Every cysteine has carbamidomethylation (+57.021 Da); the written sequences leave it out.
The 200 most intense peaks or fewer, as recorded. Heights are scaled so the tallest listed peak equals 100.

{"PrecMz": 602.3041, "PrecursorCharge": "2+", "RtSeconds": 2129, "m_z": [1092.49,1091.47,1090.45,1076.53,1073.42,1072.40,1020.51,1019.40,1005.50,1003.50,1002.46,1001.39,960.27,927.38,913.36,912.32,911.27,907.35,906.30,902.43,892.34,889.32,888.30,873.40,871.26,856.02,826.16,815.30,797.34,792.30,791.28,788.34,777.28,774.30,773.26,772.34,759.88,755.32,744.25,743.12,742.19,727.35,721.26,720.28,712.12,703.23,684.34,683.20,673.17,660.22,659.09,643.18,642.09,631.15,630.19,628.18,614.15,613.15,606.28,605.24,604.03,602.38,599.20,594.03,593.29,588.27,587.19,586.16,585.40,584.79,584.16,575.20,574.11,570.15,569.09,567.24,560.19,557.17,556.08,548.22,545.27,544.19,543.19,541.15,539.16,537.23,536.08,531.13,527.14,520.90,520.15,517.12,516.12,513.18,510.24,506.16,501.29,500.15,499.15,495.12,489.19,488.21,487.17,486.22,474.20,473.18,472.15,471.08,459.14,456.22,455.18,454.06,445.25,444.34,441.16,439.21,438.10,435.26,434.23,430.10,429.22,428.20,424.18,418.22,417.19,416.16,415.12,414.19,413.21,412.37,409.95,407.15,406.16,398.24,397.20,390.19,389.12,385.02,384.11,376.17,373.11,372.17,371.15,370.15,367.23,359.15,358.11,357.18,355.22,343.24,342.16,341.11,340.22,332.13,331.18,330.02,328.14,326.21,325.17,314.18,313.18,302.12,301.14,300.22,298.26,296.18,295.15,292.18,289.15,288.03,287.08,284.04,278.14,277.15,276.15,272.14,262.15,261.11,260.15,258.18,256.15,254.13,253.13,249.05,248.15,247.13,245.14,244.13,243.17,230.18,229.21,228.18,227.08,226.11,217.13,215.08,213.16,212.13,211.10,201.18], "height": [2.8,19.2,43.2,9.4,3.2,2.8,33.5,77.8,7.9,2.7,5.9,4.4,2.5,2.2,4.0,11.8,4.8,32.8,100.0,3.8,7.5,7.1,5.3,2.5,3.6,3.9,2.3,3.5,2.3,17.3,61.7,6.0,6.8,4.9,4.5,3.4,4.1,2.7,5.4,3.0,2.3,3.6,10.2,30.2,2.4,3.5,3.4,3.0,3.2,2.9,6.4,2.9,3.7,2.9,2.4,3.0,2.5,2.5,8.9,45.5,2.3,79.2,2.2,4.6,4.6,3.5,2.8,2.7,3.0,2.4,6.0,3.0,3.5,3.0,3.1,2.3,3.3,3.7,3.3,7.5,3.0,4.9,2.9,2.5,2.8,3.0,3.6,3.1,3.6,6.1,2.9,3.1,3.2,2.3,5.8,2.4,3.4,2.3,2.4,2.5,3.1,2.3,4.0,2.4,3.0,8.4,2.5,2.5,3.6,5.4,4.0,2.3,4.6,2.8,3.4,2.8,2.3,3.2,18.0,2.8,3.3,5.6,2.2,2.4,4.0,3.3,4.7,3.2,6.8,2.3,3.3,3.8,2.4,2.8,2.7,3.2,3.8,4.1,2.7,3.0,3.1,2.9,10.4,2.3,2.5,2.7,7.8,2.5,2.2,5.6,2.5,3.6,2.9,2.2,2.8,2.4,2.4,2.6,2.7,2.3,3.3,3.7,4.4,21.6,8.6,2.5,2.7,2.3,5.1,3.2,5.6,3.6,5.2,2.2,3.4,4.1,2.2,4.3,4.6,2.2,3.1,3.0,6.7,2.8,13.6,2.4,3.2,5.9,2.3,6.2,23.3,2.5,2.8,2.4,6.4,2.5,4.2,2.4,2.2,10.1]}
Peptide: IALDADGNWTK, secure
Modifications: none | Chemical formula: C53H82N14O18 | Precursor mass error: +0.4 ppm | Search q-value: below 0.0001 | Residues whose order the peaks leave open: T10-K11
Fragment assignments:
m/z 248.15: y2
m/z 298.26: b3
m/z 413.21: b4
m/z 434.23: y3
m/z 435.26: y3 iso1
m/z 548.22: y4
m/z 599.20: b6
m/z 605.24: y5
m/z 606.28: y5 iso1
m/z 720.28: y6
m/z 721.26: y6 iso1
m/z 791.28: y7
m/z 792.30: y7 iso1
m/z 906.30: y8
m/z 907.35: y8 iso1
m/z 1019.40: y9
m/z 1020.51: y9 iso1
m/z 1090.45: y10
m/z 1091.47: y10 iso1

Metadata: The sample comes from Bacillus subtilis subsp. subtilis NCIB 3610 = ATCC 6051 = DSM 10. Protease: trypsin. Acquired with HCD fragmentation. Fragment m/z values are accurate only to about 0.5.